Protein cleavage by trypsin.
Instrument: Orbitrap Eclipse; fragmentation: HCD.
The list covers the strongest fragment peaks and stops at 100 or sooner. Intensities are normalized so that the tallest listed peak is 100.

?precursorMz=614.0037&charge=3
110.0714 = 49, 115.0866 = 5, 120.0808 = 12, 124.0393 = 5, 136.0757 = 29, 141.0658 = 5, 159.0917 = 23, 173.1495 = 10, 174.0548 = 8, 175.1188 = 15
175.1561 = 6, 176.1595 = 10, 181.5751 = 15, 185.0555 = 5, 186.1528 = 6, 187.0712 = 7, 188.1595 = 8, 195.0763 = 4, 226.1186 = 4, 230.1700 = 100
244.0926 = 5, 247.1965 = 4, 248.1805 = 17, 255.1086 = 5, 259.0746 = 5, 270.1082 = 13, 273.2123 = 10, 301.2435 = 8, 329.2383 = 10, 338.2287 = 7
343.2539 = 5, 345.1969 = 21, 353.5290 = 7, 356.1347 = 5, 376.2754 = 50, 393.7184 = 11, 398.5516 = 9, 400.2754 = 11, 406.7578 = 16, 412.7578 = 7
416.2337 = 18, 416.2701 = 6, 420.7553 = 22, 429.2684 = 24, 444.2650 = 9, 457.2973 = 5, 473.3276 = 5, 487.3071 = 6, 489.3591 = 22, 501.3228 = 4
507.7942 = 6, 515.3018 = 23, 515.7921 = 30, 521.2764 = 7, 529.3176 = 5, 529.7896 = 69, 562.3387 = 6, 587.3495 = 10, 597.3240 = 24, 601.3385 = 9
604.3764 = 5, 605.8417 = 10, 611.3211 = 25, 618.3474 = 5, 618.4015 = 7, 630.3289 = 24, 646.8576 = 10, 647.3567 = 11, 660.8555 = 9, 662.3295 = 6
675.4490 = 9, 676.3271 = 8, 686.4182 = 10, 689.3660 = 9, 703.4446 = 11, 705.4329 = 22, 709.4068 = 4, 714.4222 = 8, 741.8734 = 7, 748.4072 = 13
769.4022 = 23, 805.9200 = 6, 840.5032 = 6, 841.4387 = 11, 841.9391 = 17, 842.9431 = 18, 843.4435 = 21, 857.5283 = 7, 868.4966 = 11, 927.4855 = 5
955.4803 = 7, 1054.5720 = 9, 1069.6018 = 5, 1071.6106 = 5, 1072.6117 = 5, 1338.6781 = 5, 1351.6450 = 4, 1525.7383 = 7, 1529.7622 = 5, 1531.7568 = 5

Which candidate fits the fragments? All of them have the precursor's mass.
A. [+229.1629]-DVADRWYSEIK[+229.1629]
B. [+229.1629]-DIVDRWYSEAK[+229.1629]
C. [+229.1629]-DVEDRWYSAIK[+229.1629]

A
The matched b and y ions number 15 for A, 3 for B and 7 for C.

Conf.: 99%
What each peak is: 136.08 -> Y immonium, 159.09 -> W immonium, 230.17 -> intact tag, 345.20 -> b_1, 376.28 -> y_1, 393.72 -> b_5²⁺, 416.27 -> a_2, 444.27 -> b_2, 487.31 -> a_3, 489.36 -> y_2, 515.30 -> b_3, 597.32 -> y_7-NH3²⁺, 605.84 -> y_7²⁺, 618.40 -> y_3, 630.33 -> b_4, 676.33 -> b_9²⁺, 705.43 -> y_4, 748.41 -> y_10²⁺, 769.40 -> b_5-NH3, 868.50 -> y_5, 955.48 -> b_6-NH3, 1054.57 -> y_6, 1351.65 -> b_9